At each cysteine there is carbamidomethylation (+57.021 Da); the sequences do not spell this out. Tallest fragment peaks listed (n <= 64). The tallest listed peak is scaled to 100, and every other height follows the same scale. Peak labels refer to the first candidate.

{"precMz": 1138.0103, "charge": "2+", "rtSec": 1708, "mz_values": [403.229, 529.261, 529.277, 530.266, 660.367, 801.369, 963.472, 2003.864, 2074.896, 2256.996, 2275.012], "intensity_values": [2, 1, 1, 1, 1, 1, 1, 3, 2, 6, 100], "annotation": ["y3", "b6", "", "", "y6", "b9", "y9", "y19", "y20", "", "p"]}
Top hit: ISAAADGQSCSYTSSEGTVDLR
Confidence in the match: good, 90%
Theoretical neutral mass: 2274.0070 Da | Precursor error: -0.4 ppm | Explained intensity: 93% | Bonds covered: 7 of 21 | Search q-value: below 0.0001 | Protein match: Exported protein (CCNA_01521, A0A0H3C6U0) | Protein positions: 60-81 | Observed mass: 2274.006 Da | Residues whose order the peaks leave open: I1-S2, A4-D6, G7-S9, C10-T13, S14-E16, G17-V19, D20-R22

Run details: The sample was sourced from Caulobacter vibrioides NA1000. Sample details: strain: NA1000; material: whole cells. Proteolytic enzyme: trypsin. Instrument: timsTOF Pro.